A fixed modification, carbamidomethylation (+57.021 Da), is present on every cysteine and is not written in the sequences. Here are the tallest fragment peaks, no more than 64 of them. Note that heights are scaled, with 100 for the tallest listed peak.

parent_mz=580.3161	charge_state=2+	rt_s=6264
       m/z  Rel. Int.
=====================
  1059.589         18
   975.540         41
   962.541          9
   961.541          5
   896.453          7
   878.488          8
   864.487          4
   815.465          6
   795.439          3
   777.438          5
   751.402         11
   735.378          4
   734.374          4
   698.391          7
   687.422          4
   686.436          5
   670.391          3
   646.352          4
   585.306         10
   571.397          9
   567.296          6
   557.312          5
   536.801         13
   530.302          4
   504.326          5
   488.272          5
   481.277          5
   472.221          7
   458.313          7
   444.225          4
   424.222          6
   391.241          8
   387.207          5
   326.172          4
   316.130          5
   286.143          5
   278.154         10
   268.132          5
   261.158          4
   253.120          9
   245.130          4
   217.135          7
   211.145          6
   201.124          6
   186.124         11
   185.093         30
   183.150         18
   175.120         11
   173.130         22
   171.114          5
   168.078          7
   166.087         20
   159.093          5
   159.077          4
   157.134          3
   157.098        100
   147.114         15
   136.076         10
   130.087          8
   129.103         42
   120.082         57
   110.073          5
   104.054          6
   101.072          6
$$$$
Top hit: SPPTSWLLMK (0.99)
Molecular formula: C54H86N12O14S
Calculated mass: 1158.6107 Da
Error: +6.0 ppm
Intensity explained: 48%
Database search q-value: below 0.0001
Neutral mass: 1158.618 Da
Residues the ladder does not order: S5-W6
Peak annotations:
104.05 M immonium
129.10 y1-H2O
130.09 y1-NH3
147.11 y1
157.10 a2
159.09 W immonium
185.09 b2
268.13 internal PTS-H2O
278.15 y2
286.14 internal PTS
387.21 internal SWL
391.24 y3
472.22 internal PTSW
488.27 y8++
504.33 y4
536.80 y9++
585.31 internal PTSWL
698.39 internal PTSWLL
777.44 y6
878.49 y7
975.54 y8

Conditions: The biological material was derived from Candida albicans. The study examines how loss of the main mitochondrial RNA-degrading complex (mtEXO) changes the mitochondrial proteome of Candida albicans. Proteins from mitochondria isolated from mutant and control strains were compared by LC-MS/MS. The sample: material: isolated mitochondria; extract: FASP trypsin digest. The digesting enzyme was trypsin. Mass spectrometer: LTQ Orbitrap Elite. Fragmentation method: HCD.